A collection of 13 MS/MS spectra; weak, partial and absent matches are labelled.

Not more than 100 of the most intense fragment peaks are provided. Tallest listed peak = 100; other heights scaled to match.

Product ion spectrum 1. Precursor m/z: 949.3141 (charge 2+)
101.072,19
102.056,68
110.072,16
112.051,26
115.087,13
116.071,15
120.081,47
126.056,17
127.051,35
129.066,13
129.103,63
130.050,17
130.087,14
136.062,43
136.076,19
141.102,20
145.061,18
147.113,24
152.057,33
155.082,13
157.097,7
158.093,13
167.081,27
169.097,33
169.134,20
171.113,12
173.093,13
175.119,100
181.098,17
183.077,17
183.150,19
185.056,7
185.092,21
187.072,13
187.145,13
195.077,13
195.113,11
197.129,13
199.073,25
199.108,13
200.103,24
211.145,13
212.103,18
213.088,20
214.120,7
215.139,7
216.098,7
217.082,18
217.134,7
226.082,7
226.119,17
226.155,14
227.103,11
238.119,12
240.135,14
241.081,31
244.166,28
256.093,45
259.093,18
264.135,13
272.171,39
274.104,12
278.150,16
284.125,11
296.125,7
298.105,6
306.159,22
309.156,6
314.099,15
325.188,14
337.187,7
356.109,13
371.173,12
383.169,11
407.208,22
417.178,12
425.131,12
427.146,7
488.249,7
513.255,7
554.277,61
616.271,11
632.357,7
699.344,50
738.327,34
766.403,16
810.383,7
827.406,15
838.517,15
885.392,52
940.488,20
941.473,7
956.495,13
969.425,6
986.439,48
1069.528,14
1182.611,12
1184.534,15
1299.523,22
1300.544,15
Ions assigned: 175.119 y1 +R, 306.159 y2 +M, 407.208 y3 +T, 554.277 y4 +F, 145.061 b2 +GS, 274.104 b3 +E, 158.093 y1-NH3, 738.327 y6-H3PO4, 885.392 y7-H3PO4, 986.439 y8-H3PO4, 127.051 b2-H2O, 256.093 b3-H2O, 102.056 imm E, 120.081 imm F
Sequence: GSEEDS[Phospho]ETFS[Phospho]DFTMR
Confidence: 95%
Other possibilities: none
Residues whose order the peaks leave open: G1-S2, E4-D11

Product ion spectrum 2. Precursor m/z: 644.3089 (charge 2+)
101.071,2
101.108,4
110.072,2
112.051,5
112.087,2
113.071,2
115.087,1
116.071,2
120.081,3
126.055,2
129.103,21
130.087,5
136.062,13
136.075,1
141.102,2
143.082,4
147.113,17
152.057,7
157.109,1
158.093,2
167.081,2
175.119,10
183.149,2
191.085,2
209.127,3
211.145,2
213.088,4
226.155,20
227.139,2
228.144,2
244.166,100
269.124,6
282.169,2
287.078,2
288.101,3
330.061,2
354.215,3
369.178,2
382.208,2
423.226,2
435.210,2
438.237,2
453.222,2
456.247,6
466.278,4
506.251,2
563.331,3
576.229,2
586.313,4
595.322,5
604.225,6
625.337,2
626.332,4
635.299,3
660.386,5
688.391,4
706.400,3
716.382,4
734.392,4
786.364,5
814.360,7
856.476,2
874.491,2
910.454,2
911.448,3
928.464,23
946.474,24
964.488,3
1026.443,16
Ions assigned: 175.119 y1 +R, 466.278 y4 +PPP, 563.331 y5 +P, 282.169 y5++, 157.109 y1-H2O, 158.093 y1-NH3, 101.108 a1, 635.299 prec-H2O++, 112.087 imm R-NH3, 136.075 imm Y
Sequence: KDC[Carbamidomethyl]TGYPPPPR
Confidence: 90%
Other possibilities: none
Residues whose order the peaks leave open: K1-Y6

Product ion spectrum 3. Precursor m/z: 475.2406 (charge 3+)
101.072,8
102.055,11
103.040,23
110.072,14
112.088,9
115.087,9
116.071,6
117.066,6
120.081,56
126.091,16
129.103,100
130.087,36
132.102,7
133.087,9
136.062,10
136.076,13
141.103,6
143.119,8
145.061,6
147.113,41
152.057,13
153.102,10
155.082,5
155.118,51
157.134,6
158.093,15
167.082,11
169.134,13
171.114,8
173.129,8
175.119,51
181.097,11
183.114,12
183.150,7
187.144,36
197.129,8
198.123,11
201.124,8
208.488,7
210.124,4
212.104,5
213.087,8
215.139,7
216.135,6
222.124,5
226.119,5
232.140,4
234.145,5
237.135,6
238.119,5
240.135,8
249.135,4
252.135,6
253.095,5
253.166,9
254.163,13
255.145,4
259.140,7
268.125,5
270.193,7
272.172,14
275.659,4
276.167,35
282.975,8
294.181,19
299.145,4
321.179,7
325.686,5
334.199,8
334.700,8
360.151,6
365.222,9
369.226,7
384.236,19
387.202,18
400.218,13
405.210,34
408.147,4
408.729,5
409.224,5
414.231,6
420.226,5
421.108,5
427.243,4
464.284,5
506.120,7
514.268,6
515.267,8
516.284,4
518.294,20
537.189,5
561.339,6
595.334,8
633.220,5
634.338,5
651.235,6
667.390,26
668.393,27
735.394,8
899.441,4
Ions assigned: 147.113 y1 +K, 294.181 y2 +F, 365.222 y3 +A, 183.114 y3++, 464.284 y4 +V, 561.339 y5 +P, 270.193 b2 +IR, 384.236 b3 +N, 595.334 b5 +PN, 129.103 y1-H2O, 130.087 y1-NH3, 253.166 b2-NH3, 232.140 b4-H2O++, 112.088 imm R-NH3, 120.081 imm F
Sequence: IRNPNTS[Phospho]PVAFK
Confidence: 80%
Other possibilities: IRNPNT[Phospho]SPVAFK (15%)
The fragments leave the site open.

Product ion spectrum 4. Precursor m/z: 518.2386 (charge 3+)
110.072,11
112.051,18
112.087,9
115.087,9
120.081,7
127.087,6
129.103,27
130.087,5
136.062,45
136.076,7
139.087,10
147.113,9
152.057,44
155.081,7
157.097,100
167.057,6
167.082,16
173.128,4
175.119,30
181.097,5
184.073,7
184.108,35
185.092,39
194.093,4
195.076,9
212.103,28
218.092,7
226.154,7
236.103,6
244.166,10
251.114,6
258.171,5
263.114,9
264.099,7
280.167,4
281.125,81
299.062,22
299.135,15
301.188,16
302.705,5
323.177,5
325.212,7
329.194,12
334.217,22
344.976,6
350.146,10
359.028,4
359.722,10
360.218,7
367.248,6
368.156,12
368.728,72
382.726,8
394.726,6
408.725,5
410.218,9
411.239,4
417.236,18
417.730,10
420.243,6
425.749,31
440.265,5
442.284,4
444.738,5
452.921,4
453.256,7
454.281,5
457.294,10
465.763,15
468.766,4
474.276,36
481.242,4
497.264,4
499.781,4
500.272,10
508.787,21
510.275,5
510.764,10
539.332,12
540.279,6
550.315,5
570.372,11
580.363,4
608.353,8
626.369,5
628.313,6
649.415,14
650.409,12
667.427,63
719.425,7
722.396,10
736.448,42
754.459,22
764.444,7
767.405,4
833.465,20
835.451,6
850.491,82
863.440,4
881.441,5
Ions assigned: 147.113 y1 +K, 244.166 y2 +P, 301.188 y3 +G, 457.294 y4 +R, 570.372 y5 +L, 667.427 y6 +P, 334.217 y6++, 129.103 y1-H2O, 130.087 y1-NH3, 226.154 y2-H2O, 440.265 y4-NH3, 736.448 y7-H3PO4, 368.728 y7-H3PO4++, 850.491 y8-H3PO4, 425.749 y8-H3PO4++, 474.276 y9-H3PO4++, 167.082 b2-H3PO4, 410.218 b4-H3PO4, 281.125 int(SPN-H2O), 299.135 int(SPN), 367.248 int(PLR), 112.087 imm R-NH3
Sequence: S[Phospho]PRSPNS[Phospho]PLRGPK
Confidence: 85%
Other possibilities: SPRS[Phospho]PNS[Phospho]PLRGPK (10%)
The fragments leave the site open.
Residues whose order the peaks leave open: S1-S7

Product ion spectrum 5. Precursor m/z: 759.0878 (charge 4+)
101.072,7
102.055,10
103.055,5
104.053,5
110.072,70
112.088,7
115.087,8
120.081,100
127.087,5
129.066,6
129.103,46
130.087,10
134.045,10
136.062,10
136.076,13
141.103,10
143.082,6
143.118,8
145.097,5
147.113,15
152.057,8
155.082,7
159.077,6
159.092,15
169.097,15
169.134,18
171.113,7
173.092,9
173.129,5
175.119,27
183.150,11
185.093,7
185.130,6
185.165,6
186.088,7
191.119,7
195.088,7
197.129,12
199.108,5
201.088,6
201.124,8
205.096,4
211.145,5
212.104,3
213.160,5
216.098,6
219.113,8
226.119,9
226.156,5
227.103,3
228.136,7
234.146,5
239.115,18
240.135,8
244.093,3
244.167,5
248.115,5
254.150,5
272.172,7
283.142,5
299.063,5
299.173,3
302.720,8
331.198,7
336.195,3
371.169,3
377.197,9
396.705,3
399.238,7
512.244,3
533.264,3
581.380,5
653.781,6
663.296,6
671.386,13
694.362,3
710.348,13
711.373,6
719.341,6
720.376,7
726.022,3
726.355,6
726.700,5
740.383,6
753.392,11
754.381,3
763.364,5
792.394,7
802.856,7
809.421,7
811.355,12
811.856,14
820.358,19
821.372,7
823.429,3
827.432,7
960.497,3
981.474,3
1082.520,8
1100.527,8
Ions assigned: 147.113 y1 +K, 234.146 y2 +S, 331.198 y3 +P, 671.386 y6 +PSR, 336.195 y6++, 239.115 b2 +HT, 719.341 b13++, 820.358 b15++ +SD, 129.103 y1-H2O, 130.087 y1-NH3, 827.432 y8-H3PO4, 1100.527 y11-H3PO4, 371.169 b7-H2O++, 653.781 b12-H2O++, 811.355 b15-H2O++, 811.856 b15-NH3++, 101.072 imm Q, 110.072 imm H, 112.088 imm R-NH3, 120.081 imm F
Sequence: HTASFNTADQHNLSDPVTGDSS[Phospho]PSRPSK
Confidence: 40%
Other possibilities: HTAS[Phospho]FNTADQHNLSDPVTGDSSPSRPSK (25%); HTASFNT[Phospho]ADQHNLSDPVTGDSSPSRPSK (10%); HTASFNTADQHNLSDPVTGDS[Phospho]SPSRPSK (10%)
The fragments leave the site open.

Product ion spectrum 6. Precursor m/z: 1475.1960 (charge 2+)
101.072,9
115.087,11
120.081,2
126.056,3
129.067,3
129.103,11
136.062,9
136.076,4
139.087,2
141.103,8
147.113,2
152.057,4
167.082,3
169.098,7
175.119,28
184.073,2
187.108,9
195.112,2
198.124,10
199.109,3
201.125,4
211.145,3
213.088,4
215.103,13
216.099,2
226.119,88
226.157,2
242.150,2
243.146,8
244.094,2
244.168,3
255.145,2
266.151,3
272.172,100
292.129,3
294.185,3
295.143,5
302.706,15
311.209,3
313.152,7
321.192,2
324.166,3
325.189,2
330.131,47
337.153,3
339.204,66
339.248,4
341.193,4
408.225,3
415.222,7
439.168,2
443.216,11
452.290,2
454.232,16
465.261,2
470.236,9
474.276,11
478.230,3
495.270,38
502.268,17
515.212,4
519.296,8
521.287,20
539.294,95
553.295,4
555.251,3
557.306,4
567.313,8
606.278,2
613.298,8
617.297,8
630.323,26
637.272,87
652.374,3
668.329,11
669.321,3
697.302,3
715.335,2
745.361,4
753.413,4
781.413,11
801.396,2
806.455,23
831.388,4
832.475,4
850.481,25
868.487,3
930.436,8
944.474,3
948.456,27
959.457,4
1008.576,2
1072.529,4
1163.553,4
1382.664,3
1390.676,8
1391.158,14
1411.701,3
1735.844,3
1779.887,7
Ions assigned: 175.119 y1 +R, 272.172 y2 +P, 439.168 y3 +S[Phospho], 637.272 y5 +PT, 948.456 y8 +PTI, 1163.553 y10 +SQ, 215.103 b2 +DV, 330.131 b3 +D, 443.216 b4 +L, 668.329 b6 +PQ, 781.413 b7 +L, 944.474 b8 +Y, 1072.529 b9 +Q, 255.145 y2-NH3, 341.193 y3-H3PO4, 539.294 y5-H3PO4, 652.374 y6-H3PO4, 850.481 y8-H3PO4, 930.436 y8-H2O, 1779.887 y17-H3PO4, 187.108 a2, 415.222 a4, 753.413 a7, 198.124 int(PQ-CO), 199.109 int(PT), 201.125 int(SL), 211.145 int(LP), 216.099 int(SQ), 226.119 int(PQ), 242.150 int(QL), 292.129 int(YQ), 295.143 int(QPS-H2O), 313.152 int(QPS), 339.204 int(LPQ), 452.290 int(LPQL), 454.232 int(DLPQ), 502.268 int(PQLY), 515.212 int(PSQSD), 630.323 int(PQLYQ), 101.072 imm Q, 136.076 imm Y
Sequence: DVDLPQLYQPSQSDSLSQPTIPTS[Phospho]PR
Confidence: 99%
Other possibilities: none
Residues whose order the peaks leave open: D1-V2, P5-Q6, P10-L16, S17-Q18, P19-I21, P22-T23

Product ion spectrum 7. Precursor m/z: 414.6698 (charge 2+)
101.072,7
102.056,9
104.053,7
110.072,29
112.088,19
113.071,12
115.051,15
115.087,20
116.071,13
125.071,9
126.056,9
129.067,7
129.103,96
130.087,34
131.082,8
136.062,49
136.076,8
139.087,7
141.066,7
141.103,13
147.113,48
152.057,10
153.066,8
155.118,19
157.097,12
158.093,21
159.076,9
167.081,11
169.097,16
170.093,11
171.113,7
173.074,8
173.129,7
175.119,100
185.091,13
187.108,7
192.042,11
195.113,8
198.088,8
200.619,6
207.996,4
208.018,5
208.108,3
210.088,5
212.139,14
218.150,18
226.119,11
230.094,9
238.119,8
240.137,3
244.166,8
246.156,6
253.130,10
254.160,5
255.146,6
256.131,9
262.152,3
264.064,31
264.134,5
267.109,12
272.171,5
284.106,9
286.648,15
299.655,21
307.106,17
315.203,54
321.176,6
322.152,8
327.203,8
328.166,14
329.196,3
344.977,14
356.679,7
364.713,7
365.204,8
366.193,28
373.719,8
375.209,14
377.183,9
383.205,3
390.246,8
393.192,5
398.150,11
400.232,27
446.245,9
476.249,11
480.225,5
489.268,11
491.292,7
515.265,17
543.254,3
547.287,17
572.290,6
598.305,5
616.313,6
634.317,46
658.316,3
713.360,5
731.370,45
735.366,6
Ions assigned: 147.113 y1 +K, 218.150 y2 +A, 315.203 y3 +P, 446.245 y4 +M, 115.051 b2 +GG, 129.103 y1-H2O, 130.087 y1-NH3, 515.265 y5-H3PO4, 616.313 y6-H3PO4, 198.088 b3-H2O, 104.053 imm M
Sequence: GGTS[Phospho]MPAK
Confidence: 85%
Other possibilities: GGT[Phospho]SMPAK (15%)
The fragments leave the site open.
Residues whose order the peaks leave open: T3-S4

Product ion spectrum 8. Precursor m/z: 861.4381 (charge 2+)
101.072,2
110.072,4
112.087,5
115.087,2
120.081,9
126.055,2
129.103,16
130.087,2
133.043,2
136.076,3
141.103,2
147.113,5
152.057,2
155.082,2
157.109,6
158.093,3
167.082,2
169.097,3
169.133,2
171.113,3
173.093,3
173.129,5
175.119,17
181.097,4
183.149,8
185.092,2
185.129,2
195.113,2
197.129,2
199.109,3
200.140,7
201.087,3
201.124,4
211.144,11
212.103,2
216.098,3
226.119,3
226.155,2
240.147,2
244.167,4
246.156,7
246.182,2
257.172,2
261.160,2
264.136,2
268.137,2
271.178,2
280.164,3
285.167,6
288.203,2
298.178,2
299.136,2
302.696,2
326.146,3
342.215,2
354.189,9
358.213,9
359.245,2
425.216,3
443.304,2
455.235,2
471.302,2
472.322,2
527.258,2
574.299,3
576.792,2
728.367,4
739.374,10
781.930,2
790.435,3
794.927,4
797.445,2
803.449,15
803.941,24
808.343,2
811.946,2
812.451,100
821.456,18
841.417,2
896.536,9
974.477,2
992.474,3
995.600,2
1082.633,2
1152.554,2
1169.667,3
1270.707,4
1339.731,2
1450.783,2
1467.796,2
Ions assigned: 175.119 y1 +R, 288.203 y2 +L, 359.245 y3 +A, 472.322 y4 +I, 896.536 y8, 995.600 y9 +V, 1082.633 y10 +S, 1169.667 y11 +S, 1270.707 y12 +T, 285.167 b2 +RQ, 157.109 y1-H2O, 158.093 y1-NH3, 271.178 y2-NH3, 342.215 y3-NH3, 1339.731 y13-H3PO4, 1467.796 y14-H3PO4, 268.137 b2-NH3, 354.189 b3-H3PO4, 455.235 b4-H3PO4, 728.367 b7-H3PO4, 808.343 b7-H2O, 527.258 b10-H3PO4++, 576.792 b11-H3PO4++, 257.172 a2, 812.451 prec-H3PO4++, 169.133 int(VP-CO), 185.129 int(IA), 197.129 int(VP), 212.103 int(PN), 326.146 int(PNN), 425.216 int(VPNN), 101.072 imm Q, 112.087 imm R-NH3
Sequence: RQS[Phospho]TSSVPNNVIALR
Confidence: 98%
Other possibilities: none
Residues whose order the peaks leave open: R1-Q2, P8-V11

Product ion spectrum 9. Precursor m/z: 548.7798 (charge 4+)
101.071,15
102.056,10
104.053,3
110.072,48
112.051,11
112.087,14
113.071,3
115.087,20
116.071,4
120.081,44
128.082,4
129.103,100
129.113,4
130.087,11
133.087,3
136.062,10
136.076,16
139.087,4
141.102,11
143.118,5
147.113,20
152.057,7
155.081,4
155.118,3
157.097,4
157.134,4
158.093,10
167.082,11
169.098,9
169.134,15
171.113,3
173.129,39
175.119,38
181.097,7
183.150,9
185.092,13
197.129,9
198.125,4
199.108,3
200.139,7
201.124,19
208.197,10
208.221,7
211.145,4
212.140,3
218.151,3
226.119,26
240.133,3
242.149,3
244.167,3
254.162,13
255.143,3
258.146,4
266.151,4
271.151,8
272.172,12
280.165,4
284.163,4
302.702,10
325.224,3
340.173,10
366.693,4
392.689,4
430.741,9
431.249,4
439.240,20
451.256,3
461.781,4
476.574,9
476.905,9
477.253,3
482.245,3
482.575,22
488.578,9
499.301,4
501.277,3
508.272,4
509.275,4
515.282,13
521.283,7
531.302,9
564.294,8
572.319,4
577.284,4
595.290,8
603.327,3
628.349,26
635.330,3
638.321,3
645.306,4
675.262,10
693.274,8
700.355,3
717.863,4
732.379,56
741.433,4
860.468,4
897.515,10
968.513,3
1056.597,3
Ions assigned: 175.119 y1 +R, 564.294 y4 +FQN, 635.330 y5 +A, 732.379 y6 +P, 366.693 y6++, 860.468 y7 +K, 430.741 y7++, 1056.597 y9 +PV, 572.319 y10++ +S, 271.151 b2 +RN, 158.093 y1-NH3, 340.173 b3-H3PO4, 439.240 b4-H3PO4, 693.274 b6-H2O, 129.113 a1, 266.151 int(SPV-H2O), 284.163 int(SPV), 325.224 int(PVK), 101.071 imm Q, 112.087 imm R-NH3, 120.081 imm F
Sequence: RNS[Phospho]VSSPQISPVKPAFQNR
Confidence: 70%
Other possibilities: RNSVSS[Phospho]PQISPVKPAFQNR (20%); RNSVS[Phospho]SPQISPVKPAFQNR (5%)
The fragments leave the site open.

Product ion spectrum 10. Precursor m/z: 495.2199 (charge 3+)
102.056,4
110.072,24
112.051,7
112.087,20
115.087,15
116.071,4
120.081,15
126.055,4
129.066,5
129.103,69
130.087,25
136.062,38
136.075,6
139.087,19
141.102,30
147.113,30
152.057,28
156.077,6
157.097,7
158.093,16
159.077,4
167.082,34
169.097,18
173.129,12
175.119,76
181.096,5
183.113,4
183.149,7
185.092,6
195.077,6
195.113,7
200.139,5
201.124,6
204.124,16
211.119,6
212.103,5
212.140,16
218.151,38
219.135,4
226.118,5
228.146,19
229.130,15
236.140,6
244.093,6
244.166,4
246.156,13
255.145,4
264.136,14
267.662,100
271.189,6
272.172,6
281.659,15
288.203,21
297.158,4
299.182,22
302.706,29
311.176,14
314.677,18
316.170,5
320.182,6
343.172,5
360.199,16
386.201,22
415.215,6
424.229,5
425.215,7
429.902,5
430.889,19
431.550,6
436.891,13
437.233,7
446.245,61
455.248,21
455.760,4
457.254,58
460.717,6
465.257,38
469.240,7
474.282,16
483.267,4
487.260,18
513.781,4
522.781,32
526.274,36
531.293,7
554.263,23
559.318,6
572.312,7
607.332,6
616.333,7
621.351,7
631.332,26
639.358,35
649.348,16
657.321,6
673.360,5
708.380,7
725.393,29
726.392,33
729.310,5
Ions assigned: 175.119 y1 +R, 246.156 y2 +A, 360.199 y3 +N, 457.254 y4 +P, 229.130 y4++, 228.146 b2 +AR, 299.182 b3 +A, 158.093 y1-NH3, 343.172 y3-NH3, 526.274 y5-H3PO4, 639.358 y6-H3PO4, 320.182 y6-H3PO4++, 726.392 y7-H3PO4, 211.119 b2-NH3, 465.257 b5-H3PO4, 281.659 b6-H3PO4++, 649.348 b7-H3PO4, 729.310 b7-H2O, 271.189 a3, 112.087 imm R-NH3
Sequence: ARAPS[Phospho]PSLS[Phospho]PNAR
Confidence: 98%
Other possibilities: none
Residues whose order the peaks leave open: A1-R2, P4-S9

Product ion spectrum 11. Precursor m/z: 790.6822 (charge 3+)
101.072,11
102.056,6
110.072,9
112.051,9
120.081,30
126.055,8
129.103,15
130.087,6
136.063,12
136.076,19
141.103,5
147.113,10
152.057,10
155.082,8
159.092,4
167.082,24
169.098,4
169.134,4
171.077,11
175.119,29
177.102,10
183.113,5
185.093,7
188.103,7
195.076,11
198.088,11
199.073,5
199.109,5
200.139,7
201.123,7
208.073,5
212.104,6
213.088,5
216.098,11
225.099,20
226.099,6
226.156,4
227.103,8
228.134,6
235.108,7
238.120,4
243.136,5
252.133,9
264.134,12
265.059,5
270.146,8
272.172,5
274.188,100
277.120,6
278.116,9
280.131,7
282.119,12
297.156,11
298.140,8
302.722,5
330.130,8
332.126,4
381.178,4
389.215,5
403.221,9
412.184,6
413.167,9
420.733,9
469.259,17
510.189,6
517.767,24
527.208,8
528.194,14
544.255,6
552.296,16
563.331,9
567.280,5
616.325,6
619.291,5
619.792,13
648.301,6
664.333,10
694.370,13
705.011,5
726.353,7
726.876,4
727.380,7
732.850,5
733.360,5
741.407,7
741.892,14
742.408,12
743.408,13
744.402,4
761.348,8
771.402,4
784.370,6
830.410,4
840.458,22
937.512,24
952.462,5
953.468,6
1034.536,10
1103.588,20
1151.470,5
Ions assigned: 175.119 y1 +R, 274.188 y2 +V, 389.215 y3 +D, 743.408 y6 +PKE, 840.458 y7 +P, 420.733 y7++, 937.512 y8 +P, 469.259 y8++, 216.098 b2 +QS, 1103.588 y10-H3PO4, 552.296 y10-H3PO4++, 616.325 y12-H3PO4++, 198.088 b2-H2O, 199.073 b2-NH3, 297.156 b3-H2O, 298.140 b3-NH3, 412.184 b4-H2O, 413.167 b4-NH3, 527.208 b5-H2O, 528.194 b5-NH3, 1151.470 b11-H2O, 101.072 a1, 188.103 a2, 141.103 int(AP-CO), 169.098 int(AP), 226.156 int(PK), 265.059 int(PS[Phospho]), 277.120 int(FE), 278.116 int(GYG), 330.130 int(VDD), 567.280 int(PPKED), 664.333 int(PPPKED), 102.056 imm E, 120.081 imm F, 136.076 imm Y
Sequence: QSVDDFEGYGAPS[Phospho]PPPKEDVR
Confidence: 99%
Other possibilities: none
Residues whose order the peaks leave open: Q1-S2, V3-S13, P16-E18

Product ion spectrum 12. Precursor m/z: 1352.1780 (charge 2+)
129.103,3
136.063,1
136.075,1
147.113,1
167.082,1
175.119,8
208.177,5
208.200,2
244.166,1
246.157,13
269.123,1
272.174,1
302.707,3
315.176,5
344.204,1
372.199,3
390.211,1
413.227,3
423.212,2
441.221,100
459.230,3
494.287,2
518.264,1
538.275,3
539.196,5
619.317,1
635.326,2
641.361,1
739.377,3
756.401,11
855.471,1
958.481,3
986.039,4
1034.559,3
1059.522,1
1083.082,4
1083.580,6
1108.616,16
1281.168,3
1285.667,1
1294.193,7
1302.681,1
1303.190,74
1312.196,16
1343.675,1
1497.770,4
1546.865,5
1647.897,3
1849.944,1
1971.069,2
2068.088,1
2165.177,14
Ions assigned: 175.119 y1 +R, 246.157 y2 +A, 756.401 y8, 855.471 y9 +V, 1108.616 y12 +PGV, 1546.865 y16, 1647.897 y17 +T, 1971.069 y20 +PPE, 986.039 y20++, 2068.088 y21 +P, 1034.559 y21++, 2165.177 y22 +P, 1083.082 y22++, 315.176 b3 +ASR, 372.199 b4 +G, 539.196 b5 +S[Phospho], 739.377 y8-NH3, 441.221 b5-H3PO4, 538.275 b6-H3PO4, 635.326 b7-H3PO4, 958.481 b10-H3PO4, 1059.522 b11-H3PO4, 1497.770 b15-H3PO4, 344.204 a4, 1303.190 prec-H3PO4++, 1343.675 prec-NH3++, 269.123 int(PGGG), 518.264 int(PPPPE), 1083.580 y22++ 13C
Sequence: ASRGS[Phospho]PPPPETPIVEPGVVPGGGIEAR
Confidence: 90%
Other possibilities: none
Residues whose order the peaks leave open: A1-R3, P8-E10, P12-E15, P16-V18, P20-E25

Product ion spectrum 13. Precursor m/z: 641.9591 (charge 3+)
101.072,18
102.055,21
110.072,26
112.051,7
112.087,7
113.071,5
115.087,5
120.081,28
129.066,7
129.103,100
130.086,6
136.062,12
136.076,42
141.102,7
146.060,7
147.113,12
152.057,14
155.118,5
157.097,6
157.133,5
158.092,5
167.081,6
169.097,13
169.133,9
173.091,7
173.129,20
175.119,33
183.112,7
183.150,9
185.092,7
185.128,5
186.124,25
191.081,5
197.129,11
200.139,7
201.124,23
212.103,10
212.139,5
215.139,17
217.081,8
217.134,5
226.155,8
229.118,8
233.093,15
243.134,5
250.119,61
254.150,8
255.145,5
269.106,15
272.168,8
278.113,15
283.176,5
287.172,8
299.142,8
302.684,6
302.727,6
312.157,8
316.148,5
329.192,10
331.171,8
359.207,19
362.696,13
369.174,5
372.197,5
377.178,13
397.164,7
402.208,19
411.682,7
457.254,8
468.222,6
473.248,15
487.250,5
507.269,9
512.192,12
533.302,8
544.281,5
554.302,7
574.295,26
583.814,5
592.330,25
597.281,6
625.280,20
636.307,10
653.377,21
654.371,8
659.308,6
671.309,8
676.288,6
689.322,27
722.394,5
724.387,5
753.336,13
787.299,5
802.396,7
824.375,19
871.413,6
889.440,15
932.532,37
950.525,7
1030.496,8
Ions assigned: 175.119 y1 +R, 787.299 y7, 269.106 b2 +MH, 397.164 b3 +Q, 512.192 b4 +D, 625.280 b5 +I, 753.336 b6 +Q, 377.178 b6++, 824.375 b7 +A, 158.092 y1-NH3, 331.171 y3-H3PO4, 402.208 y4-H3PO4, 473.248 y5-H3PO4, 574.295 y6-H3PO4, 689.322 y7-H3PO4, 802.396 y8-H3PO4, 889.440 y9-H3PO4, 369.174 a3, 597.281 a5, 316.148 int(SLD), 101.072 imm Q, 110.072 imm H, 112.087 imm R-NH3
Sequence: MHQDIQALSLDTAASS[Phospho]R
Confidence: 55%
Other possibilities: MHQDIQALSLDTAAS[Phospho]SR (45%)
The fragments leave the site open.

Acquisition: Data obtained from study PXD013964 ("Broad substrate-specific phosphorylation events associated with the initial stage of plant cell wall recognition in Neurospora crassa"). The sample was taken from Neurospora crassa. Protein digestion was performed with trypsin. The mass spectrometer was Q Exactive.